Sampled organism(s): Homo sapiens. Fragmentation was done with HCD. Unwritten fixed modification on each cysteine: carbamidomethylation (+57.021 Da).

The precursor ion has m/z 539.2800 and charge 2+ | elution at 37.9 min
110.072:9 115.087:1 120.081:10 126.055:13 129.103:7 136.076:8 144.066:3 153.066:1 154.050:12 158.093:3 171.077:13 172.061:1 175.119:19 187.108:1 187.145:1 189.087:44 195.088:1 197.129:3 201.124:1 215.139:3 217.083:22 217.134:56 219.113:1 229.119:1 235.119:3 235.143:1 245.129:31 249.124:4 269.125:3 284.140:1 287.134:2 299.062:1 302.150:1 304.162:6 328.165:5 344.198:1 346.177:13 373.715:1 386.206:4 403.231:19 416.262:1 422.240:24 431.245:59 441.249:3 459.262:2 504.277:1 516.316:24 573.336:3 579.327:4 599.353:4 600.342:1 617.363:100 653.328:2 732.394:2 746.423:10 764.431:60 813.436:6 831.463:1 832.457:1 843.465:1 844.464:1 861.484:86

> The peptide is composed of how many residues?
9 residues.

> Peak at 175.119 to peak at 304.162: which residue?
Observed 129.043, residue mass 129.043, matched to glutamate (E).

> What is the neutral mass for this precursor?
1076.545 Da = 2 × (m/z − 1.00728).

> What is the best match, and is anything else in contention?
- SEPFTLVER | 90%

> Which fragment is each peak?
617.363 (y5); 861.484 (y7); 764.431 (y6); 431.245 (y7^2); 217.134 (int(PF-CO)); 189.087 (a2); 245.129 (int(PF)); 516.316 (y4); 422.240 (y7-H2O^2); 217.083 (b2); 175.119 (y1); 403.231 (y3); 346.177 (int(PFT)); 120.081 (F immonium); 746.423 (y6-H2O); 304.162 (y2); 328.165 (int(PFT-H2O)); 599.353 (y5-H2O); 386.206 (y3-NH3); 249.124 (int(FT)); 197.129 (int(TL-H2O)); 215.139 (int(TL)); 158.093 (y1-NH3); 287.134 (y2-NH3); 459.262 (int(PFTL)); 844.464 (y7-NH3); 373.715 (y6-H2O^2); 187.145 (int(TL-CO)); 229.119 (int(VE)); 600.342 (y5-NH3); 201.124 (int(VE-CO))

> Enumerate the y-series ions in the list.
y1, y2, y3, y4, y5, y6 and y7.

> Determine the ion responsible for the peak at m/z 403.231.
You are looking at y3 at m/z 403.231, which corresponds to the last 3 residues (VER), charge 1+.

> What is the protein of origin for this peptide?
Cytosolic non-specific dipeptidase (CNDP2, Q96KP4), residues 113 to 121.

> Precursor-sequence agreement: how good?
The expected m/z is 539.2824, making the error -4.4 ppm.